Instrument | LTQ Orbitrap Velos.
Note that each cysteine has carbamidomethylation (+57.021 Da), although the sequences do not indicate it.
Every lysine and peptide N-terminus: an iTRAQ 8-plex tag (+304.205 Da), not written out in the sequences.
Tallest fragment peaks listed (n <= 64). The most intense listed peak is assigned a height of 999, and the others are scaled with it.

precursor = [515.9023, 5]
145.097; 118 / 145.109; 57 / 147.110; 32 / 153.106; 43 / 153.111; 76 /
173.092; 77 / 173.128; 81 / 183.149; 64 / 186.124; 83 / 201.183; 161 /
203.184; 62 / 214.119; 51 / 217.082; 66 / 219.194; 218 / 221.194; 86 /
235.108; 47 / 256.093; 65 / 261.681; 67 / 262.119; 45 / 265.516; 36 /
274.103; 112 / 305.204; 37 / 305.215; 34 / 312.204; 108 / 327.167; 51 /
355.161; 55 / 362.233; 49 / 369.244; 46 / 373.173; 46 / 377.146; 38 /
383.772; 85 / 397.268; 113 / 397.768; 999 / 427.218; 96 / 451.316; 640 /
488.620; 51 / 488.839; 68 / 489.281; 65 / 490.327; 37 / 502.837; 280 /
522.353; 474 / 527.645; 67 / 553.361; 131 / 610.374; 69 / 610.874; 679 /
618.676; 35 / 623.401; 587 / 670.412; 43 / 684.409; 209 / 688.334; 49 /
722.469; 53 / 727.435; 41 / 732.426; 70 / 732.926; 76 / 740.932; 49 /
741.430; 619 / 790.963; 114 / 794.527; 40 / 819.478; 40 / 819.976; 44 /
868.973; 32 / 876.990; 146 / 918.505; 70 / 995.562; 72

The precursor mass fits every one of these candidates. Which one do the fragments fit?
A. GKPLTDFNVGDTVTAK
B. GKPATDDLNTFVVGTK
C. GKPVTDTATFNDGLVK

Choice A (GKPLTDFNVGDTVTAK). Series b and y, matched ions: 18 for A, 5 for B and 4 for C.

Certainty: near certain, 99%
Assignments:
145.097,internal TA-CO
173.092,internal TA
186.124,internal NV-CO
214.119,internal NV
217.082,internal TD
256.093,internal GDT-H2O
261.681,y2^2
262.119,internal FN
274.103,internal GDT
305.215,whole tag
312.204,y3^2
362.233,b1
373.173,internal VGDT
377.146,internal DFN
397.768,b2^2
427.218,internal PLTD
451.316,y1
489.281,y7-H2O^2
502.837,b4^2
522.353,y2
553.361,b5^2
610.874,b6^2
623.401,y3
684.409,b7^2
688.334,internal PLTDFN
722.469,y4
732.426,b8-H2O^2
732.926,b8-H2O^2 M+1
741.430,b8^2
790.963,b9^2
794.527,b2
819.478,b10^2
819.976,b10^2 M+1
876.990,b11^2
918.505,b12-H2O^2
995.562,y7